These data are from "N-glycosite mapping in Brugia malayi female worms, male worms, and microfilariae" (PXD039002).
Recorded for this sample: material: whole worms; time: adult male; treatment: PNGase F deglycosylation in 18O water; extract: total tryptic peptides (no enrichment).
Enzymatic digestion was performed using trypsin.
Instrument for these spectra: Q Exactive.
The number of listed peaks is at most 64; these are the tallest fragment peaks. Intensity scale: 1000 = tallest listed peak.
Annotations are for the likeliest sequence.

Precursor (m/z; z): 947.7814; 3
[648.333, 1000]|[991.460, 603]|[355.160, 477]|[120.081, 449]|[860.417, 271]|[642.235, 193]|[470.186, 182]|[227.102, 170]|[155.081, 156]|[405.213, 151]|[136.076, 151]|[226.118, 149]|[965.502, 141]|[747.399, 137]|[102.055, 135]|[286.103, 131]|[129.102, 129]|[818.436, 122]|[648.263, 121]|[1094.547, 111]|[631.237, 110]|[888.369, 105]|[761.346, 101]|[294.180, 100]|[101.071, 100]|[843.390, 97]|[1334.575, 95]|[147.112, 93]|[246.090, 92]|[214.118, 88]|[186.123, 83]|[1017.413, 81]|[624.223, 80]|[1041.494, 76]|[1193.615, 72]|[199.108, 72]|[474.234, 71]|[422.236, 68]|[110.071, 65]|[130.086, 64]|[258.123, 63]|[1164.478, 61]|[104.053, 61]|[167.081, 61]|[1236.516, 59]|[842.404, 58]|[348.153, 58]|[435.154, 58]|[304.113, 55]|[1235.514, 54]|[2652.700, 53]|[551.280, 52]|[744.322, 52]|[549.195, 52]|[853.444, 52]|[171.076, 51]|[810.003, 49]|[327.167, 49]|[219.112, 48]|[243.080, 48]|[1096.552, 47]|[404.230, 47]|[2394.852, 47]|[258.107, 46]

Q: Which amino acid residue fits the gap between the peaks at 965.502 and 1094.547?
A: Spacing 129.045 -> glutamate (E), residue mass 129.043.

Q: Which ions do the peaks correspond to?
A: Q immonium (101.071); E immonium (102.055); M immonium (104.053); F immonium (120.081); y1-H2O (129.102); y1-NH3 (130.086); y1 (147.112); int. PG (155.081); int. NV-CO (186.123); int. PE-CO (199.108); int. NV (214.118); int. FA (219.112); int. PGA (226.118); int. PE (227.102); int. MN (246.090); int. EQ (258.107); b3-H2O (286.103); y2 (294.180); b3 (304.113); int. EFA (348.153); int. PEQ (355.160); y3-H2O (404.230); y3-NH3 (405.213); y3 (422.236); b4 (435.154); int. PGAED (470.186); b5 (549.195); y4 (551.280); b6-NH3 (631.237); b6 (648.263); y5 (648.333); b7-NH3 (744.322); y6 (747.399); b7 (761.346); y7 (818.436); b8-H2O (842.404); b8-NH3 (843.390); b8 (860.417); y8 (965.502); y18++ (991.460); y9 (1094.547); y10 (1193.615)

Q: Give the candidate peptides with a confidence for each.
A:
#1 SSEMNVLVPGAEDGDFVEFAVPEQFK (firm, 99%)

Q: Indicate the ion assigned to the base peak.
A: Peak m/z 648.333 -> y5: the last 5 residues (PEQFK), charge 1+.

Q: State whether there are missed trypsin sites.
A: Missed cleavages: none.

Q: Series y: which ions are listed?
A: y1, y2, y3, y4, y5, y6, y7, y8, y9, y10 and y18.

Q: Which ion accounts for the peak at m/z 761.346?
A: m/z 761.346 = b7; the first 7 residues (SSEMNVL), charge 1+.